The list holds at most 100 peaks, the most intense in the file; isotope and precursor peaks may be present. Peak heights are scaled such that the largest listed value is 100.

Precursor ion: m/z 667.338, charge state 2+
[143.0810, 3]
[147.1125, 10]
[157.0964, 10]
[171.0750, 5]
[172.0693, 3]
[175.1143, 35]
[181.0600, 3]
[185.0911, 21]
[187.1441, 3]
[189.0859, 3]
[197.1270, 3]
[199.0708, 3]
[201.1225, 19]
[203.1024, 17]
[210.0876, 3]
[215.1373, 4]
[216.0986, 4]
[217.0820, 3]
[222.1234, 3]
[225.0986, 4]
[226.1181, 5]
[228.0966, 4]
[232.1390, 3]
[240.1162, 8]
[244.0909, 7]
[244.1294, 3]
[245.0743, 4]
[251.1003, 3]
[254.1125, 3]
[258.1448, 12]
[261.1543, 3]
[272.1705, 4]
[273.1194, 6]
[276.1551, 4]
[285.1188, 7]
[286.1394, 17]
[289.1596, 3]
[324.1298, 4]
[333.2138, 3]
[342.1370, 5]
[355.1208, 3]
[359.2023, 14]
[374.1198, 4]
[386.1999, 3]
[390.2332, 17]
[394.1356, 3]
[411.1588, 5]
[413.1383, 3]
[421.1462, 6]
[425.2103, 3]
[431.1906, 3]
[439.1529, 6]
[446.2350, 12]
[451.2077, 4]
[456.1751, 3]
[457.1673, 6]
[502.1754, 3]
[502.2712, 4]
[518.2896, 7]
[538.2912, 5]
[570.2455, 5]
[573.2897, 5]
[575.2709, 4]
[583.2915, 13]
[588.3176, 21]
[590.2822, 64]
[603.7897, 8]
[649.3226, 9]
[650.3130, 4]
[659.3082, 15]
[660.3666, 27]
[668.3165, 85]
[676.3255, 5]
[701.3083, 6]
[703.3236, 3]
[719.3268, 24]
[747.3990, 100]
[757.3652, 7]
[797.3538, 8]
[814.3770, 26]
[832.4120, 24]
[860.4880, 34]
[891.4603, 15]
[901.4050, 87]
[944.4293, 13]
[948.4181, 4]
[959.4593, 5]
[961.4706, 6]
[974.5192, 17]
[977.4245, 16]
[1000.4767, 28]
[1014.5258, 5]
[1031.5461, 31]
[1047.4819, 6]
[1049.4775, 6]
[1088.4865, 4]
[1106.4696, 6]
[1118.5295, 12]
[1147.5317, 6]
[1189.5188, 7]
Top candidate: GGSTGNLSAAQGSVK (high)
Mods: none
Theoretical neutral mass: 1332.6634 Da
Matched intensity: 27%
Bond coverage: 10 of 14
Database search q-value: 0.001
Observed mass: 1332.661 Da
Order not fixed by the main ion series: G1-T4
Interpreted peaks:
- 147.1125: y1
- 226.1181: internal GSV-H2O
- 244.1294: internal GSV
- 273.1194: internal TGN
- 285.1188: b4-H2O
- 333.2138: y3
- 342.1370: b5-H2O
- 386.1999: internal TGNL
- 390.2332: y4
- 456.1751: b6-H2O
- 457.1673: b6-NH3
- 518.2896: y5
- 570.2455: b7-NH3
- 660.3666: y7
- 747.3990: y8
- 860.4880: y9
- 944.4293: b11
- 974.5192: y10
- 1014.5258: y11-NH3
- 1031.5461: y11
- 1088.4865: b13

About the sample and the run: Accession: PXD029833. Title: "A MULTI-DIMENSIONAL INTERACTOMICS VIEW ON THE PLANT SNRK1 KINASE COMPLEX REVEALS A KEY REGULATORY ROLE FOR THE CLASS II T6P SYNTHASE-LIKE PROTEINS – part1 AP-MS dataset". This one is from Arabidopsis thaliana. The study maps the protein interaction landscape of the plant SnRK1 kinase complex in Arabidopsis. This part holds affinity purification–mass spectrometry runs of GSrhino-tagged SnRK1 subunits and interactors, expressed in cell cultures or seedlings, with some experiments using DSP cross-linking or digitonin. Digestion enzyme: trypsin.